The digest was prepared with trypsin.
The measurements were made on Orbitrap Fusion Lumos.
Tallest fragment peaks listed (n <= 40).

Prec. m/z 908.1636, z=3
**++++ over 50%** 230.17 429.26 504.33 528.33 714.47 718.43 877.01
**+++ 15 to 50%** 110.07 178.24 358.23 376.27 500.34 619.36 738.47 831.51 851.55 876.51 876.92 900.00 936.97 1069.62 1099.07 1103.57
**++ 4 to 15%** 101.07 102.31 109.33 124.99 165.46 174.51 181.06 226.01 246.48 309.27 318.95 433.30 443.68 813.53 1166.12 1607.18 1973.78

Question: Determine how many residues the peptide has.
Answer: 21 residues in total.

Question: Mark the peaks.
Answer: y1 (376.27), y2 (504.33), y3 (619.36), y4 (718.43), y5 (831.51), y7 (1069.62), b1 (358.23), b2 (429.26), b3 (528.33), b5 (738.47), b6 (851.55), a3 (500.34), imm Q (101.07), imm H (110.07), tag ion (230.17)

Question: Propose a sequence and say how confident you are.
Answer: [+229.1629]-QAVPLIGSQANTEDTHLVDQK[+229.1629] (confidence 99%)

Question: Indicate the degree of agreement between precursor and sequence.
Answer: The m/z should be 908.1640 in theory, so the error is -0.5 ppm.